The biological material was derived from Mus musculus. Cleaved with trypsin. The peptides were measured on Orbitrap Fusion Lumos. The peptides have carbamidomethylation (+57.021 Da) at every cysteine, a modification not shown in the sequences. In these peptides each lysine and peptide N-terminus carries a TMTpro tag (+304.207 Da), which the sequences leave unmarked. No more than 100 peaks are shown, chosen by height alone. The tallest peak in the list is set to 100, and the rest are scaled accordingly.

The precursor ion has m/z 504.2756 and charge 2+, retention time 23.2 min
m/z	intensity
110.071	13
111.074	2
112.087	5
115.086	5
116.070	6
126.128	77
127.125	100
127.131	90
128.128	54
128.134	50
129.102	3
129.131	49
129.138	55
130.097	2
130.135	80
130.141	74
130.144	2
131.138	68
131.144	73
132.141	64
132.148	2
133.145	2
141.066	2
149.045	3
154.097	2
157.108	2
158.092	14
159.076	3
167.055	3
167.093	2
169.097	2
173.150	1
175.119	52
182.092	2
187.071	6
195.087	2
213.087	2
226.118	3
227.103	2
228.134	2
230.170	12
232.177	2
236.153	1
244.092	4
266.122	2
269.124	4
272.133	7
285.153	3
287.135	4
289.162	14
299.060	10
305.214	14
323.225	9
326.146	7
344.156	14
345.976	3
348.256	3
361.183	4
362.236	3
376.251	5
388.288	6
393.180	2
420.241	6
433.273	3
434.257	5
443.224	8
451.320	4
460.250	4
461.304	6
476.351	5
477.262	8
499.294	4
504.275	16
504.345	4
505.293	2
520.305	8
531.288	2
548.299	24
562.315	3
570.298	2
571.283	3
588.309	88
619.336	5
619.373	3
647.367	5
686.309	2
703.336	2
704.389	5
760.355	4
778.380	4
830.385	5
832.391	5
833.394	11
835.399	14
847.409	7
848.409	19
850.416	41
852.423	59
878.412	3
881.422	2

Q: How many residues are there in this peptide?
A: Peptide length = 7 residues.

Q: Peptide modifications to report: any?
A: Negative.

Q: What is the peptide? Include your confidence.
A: DGAVGER (99%)

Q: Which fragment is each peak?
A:
112.087,immonium R-NH3
126.128,reporter
127.125,reporter
127.131,reporter
128.128,reporter
128.134,reporter
129.131,reporter
129.138,reporter
130.135,reporter
130.141,reporter
130.144,reporter
131.138,reporter
131.144,reporter
132.141,reporter
132.148,reporter
133.145,reporter
157.108,y1-H2O
158.092,y1-NH3
175.119,y1
228.134,internal GAV
285.153,internal GAVG
287.135,y2-NH3
305.214,tag ion
344.156,y3-NH3
361.183,y3
420.241,b1
443.224,y4-NH3
460.250,y4
477.262,b2
504.275,precursor^2
520.305,a3
531.288,y5
548.299,b3
570.298,y6-H2O
571.283,y6-NH3
588.309,y6
619.373,a4
647.367,b4
704.389,b5

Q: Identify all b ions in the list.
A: b1, b2, b3, b4 and b5.

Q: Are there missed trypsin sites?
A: Zero.

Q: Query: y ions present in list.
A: y1, y3, y4, y5 and y6.